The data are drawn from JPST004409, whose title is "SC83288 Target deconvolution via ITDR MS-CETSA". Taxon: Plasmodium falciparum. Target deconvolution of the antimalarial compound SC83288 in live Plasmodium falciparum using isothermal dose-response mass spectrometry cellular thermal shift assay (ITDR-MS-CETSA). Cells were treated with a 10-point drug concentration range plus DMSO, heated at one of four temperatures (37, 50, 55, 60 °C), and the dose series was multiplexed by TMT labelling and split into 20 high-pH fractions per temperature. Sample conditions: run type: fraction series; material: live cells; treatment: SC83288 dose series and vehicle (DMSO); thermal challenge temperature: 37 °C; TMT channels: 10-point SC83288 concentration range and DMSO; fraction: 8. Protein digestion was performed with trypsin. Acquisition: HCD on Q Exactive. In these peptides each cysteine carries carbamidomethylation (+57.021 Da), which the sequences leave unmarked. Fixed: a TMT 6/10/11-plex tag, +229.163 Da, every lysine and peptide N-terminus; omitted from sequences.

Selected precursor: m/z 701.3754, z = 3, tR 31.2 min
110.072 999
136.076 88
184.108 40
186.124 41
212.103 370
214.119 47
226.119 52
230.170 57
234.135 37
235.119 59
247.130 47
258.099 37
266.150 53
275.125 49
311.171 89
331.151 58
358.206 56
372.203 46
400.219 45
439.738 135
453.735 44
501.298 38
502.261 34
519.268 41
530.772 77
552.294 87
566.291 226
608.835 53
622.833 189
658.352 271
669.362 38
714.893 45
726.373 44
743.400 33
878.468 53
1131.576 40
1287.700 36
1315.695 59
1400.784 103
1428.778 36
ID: RDQNYPGAIAIHHPNVA
Assignment confidence: 99%
Modifications: only the fixed ones; Calculated mass: 2101.1020 Da; Backbone bonds with an ion: 10 of 16; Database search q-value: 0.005; Protein: Protease 1 (P15636); Position in protein: 342-358; Organism: Achromobacter lyticus
Peak annotations: 110.072 -> H immonium, 136.076 -> Y immonium, 184.108 -> int. PN-CO, 186.124 -> int. NV-CO, 212.103 -> int. PN, 214.119 -> int. NV, 226.119 -> int. PGA, 230.170 -> tag ion, 235.119 -> int. HP, 247.130 -> int. HH-CO, 275.125 -> int. HH, 311.171 -> int. PNV, 372.203 -> b4 2+, 400.219 -> y4, 453.735 -> b5 2+, 501.298 -> b2, 502.261 -> b6 2+, 530.772 -> b7 2+, 566.291 -> b8 2+, 622.833 -> b9 2+, 658.352 -> b10 2+, 714.893 -> b11 2+, 726.373 -> b4-NH3, 743.400 -> b4, 1131.576 -> b8, 1287.700 -> a10, 1315.695 -> b10, 1400.784 -> a11, 1428.778 -> b11